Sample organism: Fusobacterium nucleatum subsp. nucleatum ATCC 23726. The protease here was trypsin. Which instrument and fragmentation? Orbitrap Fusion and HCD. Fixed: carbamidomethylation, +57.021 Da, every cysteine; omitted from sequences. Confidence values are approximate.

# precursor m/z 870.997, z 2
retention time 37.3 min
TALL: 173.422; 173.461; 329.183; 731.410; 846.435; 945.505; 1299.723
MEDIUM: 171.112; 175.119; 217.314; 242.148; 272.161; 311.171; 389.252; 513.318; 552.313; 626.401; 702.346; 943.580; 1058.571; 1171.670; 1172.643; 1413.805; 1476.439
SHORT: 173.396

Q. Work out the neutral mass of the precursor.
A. Multiplying (m/z − 1.00728) by 2 gives a neutral mass of 1739.979 Da.

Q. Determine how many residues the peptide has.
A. It contains 18 residues.

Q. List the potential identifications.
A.
1. SAIGIGALLVDGIGDTLR, probability 99%

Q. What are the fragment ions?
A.
731.410: y7
846.435: y8
945.505: y9
1299.723: y13
329.183: b4
389.252: y3
1058.571: y10
1171.670: y11
552.313: b7-H2O
311.171: b4-H2O
242.148: int AIG
175.119: y1
171.112: int IG
272.161: b3

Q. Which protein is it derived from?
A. 4-hydroxy-3-methylbut-2-en-1-yl diphosphate synthase (flavodoxin) (ispG, Q8RG40), residues 213 to 230.

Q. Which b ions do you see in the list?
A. b3 and b4.

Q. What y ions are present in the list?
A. y1, y3, y7, y8, y9, y10, y11 and y13.